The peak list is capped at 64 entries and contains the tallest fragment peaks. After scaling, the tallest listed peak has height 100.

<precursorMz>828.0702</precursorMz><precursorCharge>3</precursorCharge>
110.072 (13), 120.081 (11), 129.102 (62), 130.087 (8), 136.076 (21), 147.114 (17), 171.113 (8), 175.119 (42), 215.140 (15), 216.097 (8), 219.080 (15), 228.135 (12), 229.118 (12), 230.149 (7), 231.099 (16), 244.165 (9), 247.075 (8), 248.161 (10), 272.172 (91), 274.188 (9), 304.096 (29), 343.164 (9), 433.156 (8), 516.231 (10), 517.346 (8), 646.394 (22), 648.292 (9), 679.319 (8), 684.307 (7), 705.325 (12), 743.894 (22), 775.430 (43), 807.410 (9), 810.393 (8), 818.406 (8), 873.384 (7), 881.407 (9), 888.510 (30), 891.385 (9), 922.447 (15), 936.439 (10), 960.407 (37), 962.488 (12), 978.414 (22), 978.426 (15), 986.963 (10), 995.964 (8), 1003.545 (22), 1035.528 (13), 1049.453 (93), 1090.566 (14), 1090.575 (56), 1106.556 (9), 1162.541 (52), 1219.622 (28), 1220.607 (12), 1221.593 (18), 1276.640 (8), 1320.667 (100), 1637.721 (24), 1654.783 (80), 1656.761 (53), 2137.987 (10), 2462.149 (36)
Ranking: {"KGDFAEENSAITESDIEETLKR": "firm"}
Theoretical neutral mass: 2481.1871 Da | Explained intensity: 48% | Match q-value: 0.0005 | Protein: phosphoenolpyruvate carboxylase (LOC100845336, I1IPB7) | Taxon: Brachypodium distachyon | Neutral mass: 2481.189 Da
Peak identities: 175.119: y1, 517.346: y4, 646.394: y5, 775.430: y6, 888.510: y7, 1003.545: y8, 1090.575: y9, 1219.622: y10, 1320.667: y11, 648.292: b6, 891.385: b8, 978.414: b9, 1049.453: b10, 1162.541: b11, 743.894: y13-18^2+, 216.097: b4-17^2+, 873.384: b8-18, 960.407: b9-18, 516.231: b10-18^2+, 215.140: IT internal, 229.118: DI internal, 231.099: TE internal, 433.156: TESD internal, 120.081: F immonium

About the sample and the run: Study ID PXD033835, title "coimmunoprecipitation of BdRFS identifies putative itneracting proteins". Species sampled: Brachypodium distachyon. The sample: material: leaf; health: healthy; extract: co-immunoprecipitation eluate, in-gel trypsin digest. The proteins underwent trypsin digestion. Instrument | Q Exactive HF. The peak lists were processed by MaxQuant, which moves fragments of known charge to their 1+ m/z.